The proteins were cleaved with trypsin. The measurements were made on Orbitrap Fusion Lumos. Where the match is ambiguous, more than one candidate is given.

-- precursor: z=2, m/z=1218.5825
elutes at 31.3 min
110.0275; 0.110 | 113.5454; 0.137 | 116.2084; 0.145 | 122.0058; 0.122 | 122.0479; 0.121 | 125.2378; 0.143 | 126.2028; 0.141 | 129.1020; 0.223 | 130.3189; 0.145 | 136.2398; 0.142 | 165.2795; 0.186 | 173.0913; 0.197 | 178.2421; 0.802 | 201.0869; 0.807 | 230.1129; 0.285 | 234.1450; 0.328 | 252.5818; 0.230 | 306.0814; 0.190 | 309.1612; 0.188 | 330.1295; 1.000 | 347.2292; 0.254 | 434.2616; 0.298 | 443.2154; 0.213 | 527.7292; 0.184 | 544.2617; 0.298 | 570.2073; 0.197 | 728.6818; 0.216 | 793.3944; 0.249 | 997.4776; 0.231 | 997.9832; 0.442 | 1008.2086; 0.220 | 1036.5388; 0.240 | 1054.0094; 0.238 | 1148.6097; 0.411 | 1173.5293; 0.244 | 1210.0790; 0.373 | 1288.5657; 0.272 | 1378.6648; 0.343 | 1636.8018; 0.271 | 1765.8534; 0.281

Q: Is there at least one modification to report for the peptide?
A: Negative.

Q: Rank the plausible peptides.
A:
1) AEEITQEEKDDLKNTEESLSK [0.99]

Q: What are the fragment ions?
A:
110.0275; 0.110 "?" | 113.5454; 0.137 "?" | 116.2084; 0.145 "?" | 122.0058; 0.122 "?" | 122.0479; 0.121 "?" | 125.2378; 0.143 "?" | 126.2028; 0.141 "?" | 129.1020; 0.223 "y1-H2O" | 130.3189; 0.145 "?" | 136.2398; 0.142 "?" | 165.2795; 0.186 "?" | 173.0913; 0.197 "a2" | 178.2421; 0.802 "?" | 201.0869; 0.807 "b2" | 230.1129; 0.285 "int TQ" | 234.1450; 0.328 "y2" | 252.5818; 0.230 "?" | 306.0814; 0.190 "?" | 309.1612; 0.188 "?" | 330.1295; 1.000 "b3" | 347.2292; 0.254 "y3" | 434.2616; 0.298 "y4" | 443.2154; 0.213 "b4" | 527.7292; 0.184 "?" | 544.2617; 0.298 "b5" | 570.2073; 0.197 "?" | 728.6818; 0.216 "?" | 793.3944; 0.249 "y7" | 997.4776; 0.231 "y17++" | 997.9832; 0.442 "y17++ M+1" | 1008.2086; 0.220 "?" | 1036.5388; 0.240 "?" | 1054.0094; 0.238 "?" | 1148.6097; 0.411 "y10" | 1173.5293; 0.244 "b10" | 1210.0790; 0.373 "p-NH3++" | 1288.5657; 0.272 "b11" | 1378.6648; 0.343 "y12" | 1636.8018; 0.271 "?" | 1765.8534; 0.281 "?"

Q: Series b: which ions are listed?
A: b2, b3, b4, b5, b10 and b11.

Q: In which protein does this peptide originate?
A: Chaperone protein HtpG (CUC04_10030, A0A2G9ID36), residues 615 to 635; it is shared, with other genes numbering 10.

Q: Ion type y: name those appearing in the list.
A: y2, y3, y4, y7, y10, y12 and y17.